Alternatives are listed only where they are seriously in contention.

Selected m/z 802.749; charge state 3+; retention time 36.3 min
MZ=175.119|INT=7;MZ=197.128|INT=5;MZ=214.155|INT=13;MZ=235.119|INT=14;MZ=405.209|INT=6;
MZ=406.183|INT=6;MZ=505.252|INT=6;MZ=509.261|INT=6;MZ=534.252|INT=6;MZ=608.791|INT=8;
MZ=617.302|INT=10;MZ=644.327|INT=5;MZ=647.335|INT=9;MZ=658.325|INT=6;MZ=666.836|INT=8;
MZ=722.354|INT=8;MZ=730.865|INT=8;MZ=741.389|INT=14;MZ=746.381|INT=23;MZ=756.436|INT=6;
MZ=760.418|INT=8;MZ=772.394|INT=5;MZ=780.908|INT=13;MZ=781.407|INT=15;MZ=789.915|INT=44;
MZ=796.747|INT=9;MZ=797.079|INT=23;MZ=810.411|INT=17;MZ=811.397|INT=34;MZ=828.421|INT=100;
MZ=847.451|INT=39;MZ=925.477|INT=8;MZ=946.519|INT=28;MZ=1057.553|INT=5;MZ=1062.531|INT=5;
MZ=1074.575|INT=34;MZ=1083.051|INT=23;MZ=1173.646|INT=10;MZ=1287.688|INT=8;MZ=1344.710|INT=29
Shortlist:
* QLSLDRDPHGNVQVSLIETER | 98%
Molecular formula: C101H168N32O36
Calculated mass: 2405.2299 Da
Bonds covered: 14 of 20
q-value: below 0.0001
Neutral mass: 2405.225 Da
Order taken from the database: Q1-L2, S3-D7, T19-E20
Fragment assignments: 175.12 -> y1; 405.21 -> y3; 534.25 -> y4; 647.34 -> y5; 760.42 -> y6; 847.45 -> y7; 946.52 -> y8; 1074.58 -> y9; 1173.65 -> y10; 1287.69 -> y11; 1344.71 -> y12; 741.39 -> y13++; 789.92 -> y14++; 1083.05 -> y19++; 828.42 -> b7; 925.48 -> b8; 1062.53 -> b9; 617.30 -> b11++; 666.84 -> b12++; 730.87 -> b13++; 1057.55 -> y9-NH3; 780.91 -> y14-H2O++; 781.41 -> y14-NH3++; 810.41 -> b7-H2O; 811.40 -> b7-NH3; 608.79 -> b11-NH3++; 658.33 -> b12-NH3++; 722.35 -> b13-NH3++; 214.16 -> a2; 796.75 -> p-H2O+++; 797.08 -> p-NH3+++; 235.12 -> int(PH); 406.18 -> int(PHGN); 505.25 -> int(PHGNV)

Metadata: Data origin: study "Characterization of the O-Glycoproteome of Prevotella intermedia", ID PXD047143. The sample comes from Prevotella intermedia ATCC 25611 = DSM 20706. Sample conditions: strain: ATCC 25611. Proteins were cut into peptides with trypsin. The instrument used was Orbitrap Fusion Lumos.